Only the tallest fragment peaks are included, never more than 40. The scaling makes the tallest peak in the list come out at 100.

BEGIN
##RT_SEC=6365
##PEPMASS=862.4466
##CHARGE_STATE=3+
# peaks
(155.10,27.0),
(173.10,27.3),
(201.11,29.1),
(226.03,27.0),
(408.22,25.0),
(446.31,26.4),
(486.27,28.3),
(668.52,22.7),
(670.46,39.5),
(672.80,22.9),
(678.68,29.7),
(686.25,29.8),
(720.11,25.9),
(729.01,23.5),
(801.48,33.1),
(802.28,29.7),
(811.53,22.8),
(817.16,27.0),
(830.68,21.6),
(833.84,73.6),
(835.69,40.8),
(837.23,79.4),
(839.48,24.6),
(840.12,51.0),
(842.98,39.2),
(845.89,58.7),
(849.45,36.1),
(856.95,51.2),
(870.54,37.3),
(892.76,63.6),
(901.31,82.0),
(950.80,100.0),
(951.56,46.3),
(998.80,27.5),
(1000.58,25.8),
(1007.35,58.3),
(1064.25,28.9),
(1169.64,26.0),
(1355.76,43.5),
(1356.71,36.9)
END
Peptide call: ATAESLLVQAFVGEAVETVTHEGAR
Conf.: 90%
Next best: none
Modified residues: none
Chemical formula: C112H181N31O39
Calculated monoisotopic mass: 2584.3133 Da
What each peak is:
* 670.46 = y6
* 870.54 = y8
* 1169.64 = y11
* 1355.76 = y13
* 678.68 = y13(2+)
* 801.48 = y15(2+)
* 837.23 = y16(2+)
* 901.31 = y17(2+)
* 950.80 = y18(2+)
* 1007.35 = y19(2+)
* 173.10 = b2
* 686.25 = b7
* 155.10 = b2-18
* 668.52 = b7-18
* 849.45 = b17-18(2+)
* 1356.71 = y13 13C

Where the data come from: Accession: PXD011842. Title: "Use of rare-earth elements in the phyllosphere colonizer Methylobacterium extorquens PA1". The sample under study is from Methylorubrum extorquens PA1. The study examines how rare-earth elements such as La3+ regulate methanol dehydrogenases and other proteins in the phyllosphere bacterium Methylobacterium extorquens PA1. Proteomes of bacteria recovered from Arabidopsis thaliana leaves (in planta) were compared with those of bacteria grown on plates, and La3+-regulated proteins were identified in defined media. The sample: strain: PA1; material: bacterial cells; setting: in planta (Arabidopsis thaliana phyllosphere). Proteolysis was carried out with trypsin. Measured on Orbitrap Fusion (HCD). Fragment masses are of low resolution, good to about 0.5 m/z.